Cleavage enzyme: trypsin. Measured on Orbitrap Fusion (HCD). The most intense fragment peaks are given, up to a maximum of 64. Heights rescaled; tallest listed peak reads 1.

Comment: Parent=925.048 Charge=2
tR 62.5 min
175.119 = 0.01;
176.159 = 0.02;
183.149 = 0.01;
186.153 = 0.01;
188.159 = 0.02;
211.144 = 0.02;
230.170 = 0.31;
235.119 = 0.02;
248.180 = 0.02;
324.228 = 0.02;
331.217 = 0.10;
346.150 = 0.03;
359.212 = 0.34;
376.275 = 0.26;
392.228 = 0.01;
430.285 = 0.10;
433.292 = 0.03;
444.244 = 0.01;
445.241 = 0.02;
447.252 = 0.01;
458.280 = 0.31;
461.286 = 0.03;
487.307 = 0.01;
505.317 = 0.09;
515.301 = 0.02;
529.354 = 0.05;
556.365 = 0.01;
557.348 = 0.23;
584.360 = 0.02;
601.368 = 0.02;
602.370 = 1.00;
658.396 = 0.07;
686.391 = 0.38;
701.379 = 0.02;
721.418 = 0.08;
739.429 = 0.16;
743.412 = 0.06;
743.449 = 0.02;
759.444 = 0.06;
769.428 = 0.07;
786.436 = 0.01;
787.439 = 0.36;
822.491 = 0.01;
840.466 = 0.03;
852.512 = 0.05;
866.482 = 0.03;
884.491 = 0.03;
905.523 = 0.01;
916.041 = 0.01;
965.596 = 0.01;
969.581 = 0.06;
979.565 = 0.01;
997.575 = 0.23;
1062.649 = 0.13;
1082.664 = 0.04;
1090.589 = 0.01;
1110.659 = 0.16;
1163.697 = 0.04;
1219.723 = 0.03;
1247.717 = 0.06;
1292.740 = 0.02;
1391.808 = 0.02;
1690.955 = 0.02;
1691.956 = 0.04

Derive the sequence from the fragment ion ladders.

The precursor m/z of 925.048 at charge 2+ translates to a neutral mass of 1848.081 Da.

Start at 19.018 (water plus a proton) and follow the y series from the C-terminus:
y1 376.275: +357.257 = K(+229.16)
y2 505.317: +129.042 = E
y3 602.370: +97.053 = P
y4 739.429: +137.059 = H
y5 852.512: +113.083 = L/I
y6 965.596: +113.084 = L/I
y7 1062.649: +97.053 = P
y8 1163.697: +101.048 = T
y9 1292.740: +129.043 = E
y10 1391.808: +99.068 = V
From the end of the y ladder to the whole peptide (MH+): 457.28 = a gap that could be D + L/I, or E + V, after taking off the terminal +229.16

The b series is read from the N-terminus and starts from a proton (1.007):
b1 359.212: +358.205 = E with the terminal +229.16
b2 458.280: +99.068 = V
b3 557.348: +99.068 = V
b4 686.391: +129.043 = E
b5 787.439: +101.048 = T
b6 884.491: +97.052 = P
b7 997.575: +113.084 = L/I
b8 1110.659: +113.084 = L/I
b9 1247.717: +137.058 = H
Last b ion to MH+ minus water: 583.36 = a gap that this step does not resolve

(+229.16)-EVVETPLLHPEK(+229.16) matches; calculated mass 1848.076 Da. These steps cannot tell L from I.

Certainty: firm
Peak annotations:
y3: 602.370
b4: 686.391
b5: 787.439
b1: 359.212
whole tag: 230.170
b2: 458.280
y1: 376.275
b7: 997.575
b3: 557.348
y4: 739.429
b8: 1110.659
y7: 1062.649
a2: 430.285
a1: 331.217
y2: 505.317
y4-H2O: 721.418
b5-H2O: 769.428
a4: 658.396
b9: 1247.717
a5: 759.444
a7: 969.581
a3: 529.354
y5: 852.512
a8: 1082.664
y8: 1163.697
b6: 884.491
int PLLH: 461.286
b6-H2O: 866.482
a9: 1219.723
int PL: 211.144
y10: 1391.808
int HP: 235.119
y3-H2O: 584.360
int PLL: 324.228
y9: 1292.740
precursor-H2O 2+: 916.041
y6: 965.596
b7-H2O: 979.565
y2-H2O: 487.307
int PL-CO: 183.149